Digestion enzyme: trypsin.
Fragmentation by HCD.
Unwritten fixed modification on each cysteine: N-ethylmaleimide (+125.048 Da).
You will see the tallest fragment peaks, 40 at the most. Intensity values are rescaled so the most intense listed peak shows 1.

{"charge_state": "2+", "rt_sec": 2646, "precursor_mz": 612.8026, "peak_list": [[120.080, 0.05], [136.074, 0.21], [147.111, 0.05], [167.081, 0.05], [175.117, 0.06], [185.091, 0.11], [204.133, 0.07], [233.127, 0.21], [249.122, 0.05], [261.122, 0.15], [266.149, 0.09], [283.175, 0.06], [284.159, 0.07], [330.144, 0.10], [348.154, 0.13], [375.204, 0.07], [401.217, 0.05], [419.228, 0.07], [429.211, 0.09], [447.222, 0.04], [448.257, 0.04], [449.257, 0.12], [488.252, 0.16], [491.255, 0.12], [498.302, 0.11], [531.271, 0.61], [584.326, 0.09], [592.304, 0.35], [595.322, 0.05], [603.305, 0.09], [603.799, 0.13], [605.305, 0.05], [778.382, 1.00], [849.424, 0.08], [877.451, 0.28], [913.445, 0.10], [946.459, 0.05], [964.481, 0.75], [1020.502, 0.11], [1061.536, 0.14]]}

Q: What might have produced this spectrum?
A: YPSVWTTQSR
Estimated confidence: 0.99

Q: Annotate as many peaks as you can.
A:
ion	m/z
immonium Y	136.074
internal PS-H2O	167.081
y1	175.117
internal PS	185.091
a2	233.127
b2	261.122
internal PSV-H2O	266.149
internal PSV	284.159
b3-H2O	330.144
b3	348.154
a4	419.228
b4-H2O	429.211
b4	447.222
y4	491.255
y9++	531.271
y5	592.304
p-H2O++	603.799
y6	778.382
y7	877.451
y8	964.481
y9	1061.536

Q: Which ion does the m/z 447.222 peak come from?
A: m/z: 447.222 | Ion: b4 | Description: the first 4 residues (YPSV), charge 1+